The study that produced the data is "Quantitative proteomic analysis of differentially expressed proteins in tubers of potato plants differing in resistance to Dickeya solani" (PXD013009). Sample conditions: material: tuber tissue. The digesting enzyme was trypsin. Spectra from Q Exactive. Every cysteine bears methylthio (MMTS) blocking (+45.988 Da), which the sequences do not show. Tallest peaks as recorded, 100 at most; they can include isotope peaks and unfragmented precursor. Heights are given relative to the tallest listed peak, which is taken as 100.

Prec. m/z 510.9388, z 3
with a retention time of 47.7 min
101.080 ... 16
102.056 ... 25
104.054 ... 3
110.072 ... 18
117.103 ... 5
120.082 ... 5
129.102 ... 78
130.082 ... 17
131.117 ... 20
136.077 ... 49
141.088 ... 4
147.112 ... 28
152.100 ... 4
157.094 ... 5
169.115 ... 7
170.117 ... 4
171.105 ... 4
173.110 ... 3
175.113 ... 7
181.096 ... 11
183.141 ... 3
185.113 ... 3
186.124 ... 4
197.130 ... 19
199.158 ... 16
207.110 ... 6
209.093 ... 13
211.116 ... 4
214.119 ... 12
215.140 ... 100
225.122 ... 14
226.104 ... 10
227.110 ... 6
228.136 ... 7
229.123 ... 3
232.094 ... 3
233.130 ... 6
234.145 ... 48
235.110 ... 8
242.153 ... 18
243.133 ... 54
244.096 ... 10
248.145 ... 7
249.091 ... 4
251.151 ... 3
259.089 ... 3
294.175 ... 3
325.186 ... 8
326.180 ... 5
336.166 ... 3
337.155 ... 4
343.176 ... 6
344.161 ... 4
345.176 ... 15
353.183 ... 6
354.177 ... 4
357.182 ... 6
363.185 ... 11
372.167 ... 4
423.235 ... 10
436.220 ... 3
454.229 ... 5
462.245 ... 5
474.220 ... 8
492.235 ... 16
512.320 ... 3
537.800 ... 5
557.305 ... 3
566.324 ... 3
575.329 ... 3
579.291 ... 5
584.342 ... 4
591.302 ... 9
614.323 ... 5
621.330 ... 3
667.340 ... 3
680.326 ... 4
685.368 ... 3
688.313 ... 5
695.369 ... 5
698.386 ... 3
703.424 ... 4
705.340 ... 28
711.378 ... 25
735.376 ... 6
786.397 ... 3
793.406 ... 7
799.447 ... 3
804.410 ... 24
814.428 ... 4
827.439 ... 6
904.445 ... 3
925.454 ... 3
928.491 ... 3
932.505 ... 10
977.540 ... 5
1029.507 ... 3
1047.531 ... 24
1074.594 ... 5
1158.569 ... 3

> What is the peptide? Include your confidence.
LELQDKVNVEESK (confidence 99%)

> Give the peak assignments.
102.056: imm E; 129.102: y1-H2O; 147.112: y1; 215.140: a2; 225.122: b2-H2O; 234.145: y2; 243.133: b2; 345.176: y3-H2O; 363.185: y3; 462.245: b8-NH3(2+); 474.220: y4-H2O; 579.291: y10-H2O(2+); 591.302: y5; 688.313: y6-NH3; 705.340: y6; 786.397: y7-H2O; 804.410: y7; 932.505: y8; 1047.531: y9; 1158.569: y10-NH3

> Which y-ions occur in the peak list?
y1, y2, y3, y5, y6, y7, y8 and y9.

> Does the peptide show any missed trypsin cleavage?
No cut occurred after K6, so the count is 1.

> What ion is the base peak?
m/z 215.140 represents a2, namely the first 2 residues (LE), charge 1+, minus CO.

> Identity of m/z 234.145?
m/z 234.145 corresponds to y2, i.e. the last 2 residues (SK), charge 1+.